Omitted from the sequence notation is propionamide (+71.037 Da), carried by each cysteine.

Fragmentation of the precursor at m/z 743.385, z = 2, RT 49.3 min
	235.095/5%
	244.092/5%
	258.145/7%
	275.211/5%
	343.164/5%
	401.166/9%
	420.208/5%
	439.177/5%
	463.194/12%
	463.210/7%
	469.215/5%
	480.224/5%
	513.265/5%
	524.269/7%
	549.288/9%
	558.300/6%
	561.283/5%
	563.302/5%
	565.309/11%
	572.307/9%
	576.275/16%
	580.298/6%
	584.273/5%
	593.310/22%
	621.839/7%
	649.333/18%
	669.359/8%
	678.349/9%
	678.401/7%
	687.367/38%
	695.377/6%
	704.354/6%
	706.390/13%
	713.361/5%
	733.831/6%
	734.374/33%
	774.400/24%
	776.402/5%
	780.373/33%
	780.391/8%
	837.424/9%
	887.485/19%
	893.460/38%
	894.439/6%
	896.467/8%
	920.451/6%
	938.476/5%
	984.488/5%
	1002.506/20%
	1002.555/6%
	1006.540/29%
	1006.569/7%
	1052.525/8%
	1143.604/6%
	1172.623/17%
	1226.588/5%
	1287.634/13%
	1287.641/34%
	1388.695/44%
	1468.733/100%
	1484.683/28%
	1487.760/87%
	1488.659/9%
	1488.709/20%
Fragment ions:
- b2, 244.092
- b3, 343.164
- b4-NH3, 463.194
- b4, 480.224
- y9-H2O++, 563.302
- a5, 565.309
- y9++, 572.307
- b5-NH3, 576.275
- b5, 593.310
- y10++, 621.839
- y5, 649.333
- b6, 706.390
- parent-H2O++, 734.374
- y6, 780.373
- b7, 837.424
- y7, 893.460
- b8-H2O, 920.451
- b8, 938.476
- y8, 1006.540
- b9, 1052.525
- y9, 1143.604
- b10, 1226.588
Best candidate: QDVHLLMTNCIK
ID confidence: firm
Mods: only the fixed ones
Molecular formula: C63H108N18O19S2
Theoretical neutral mass: 1484.7480 Da
Explained intensity: 32%
Backbone bonds with an ion: 9 of 11
Protein: AP-1 complex subunit gamma-1 (AP1G1, O43747)
Residues: 97-108
Residues the ladder does not order: Q1-D2, I11-K12

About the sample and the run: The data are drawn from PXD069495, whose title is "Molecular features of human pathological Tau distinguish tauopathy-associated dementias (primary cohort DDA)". Taxon: Homo sapiens. The sample: material: cerebral cortex; clinical group: Alzheimer disease; extract: sarkosyl-insoluble fraction. Proteins were subjected to digestion with trypsin. The data come from timsTOF Pro.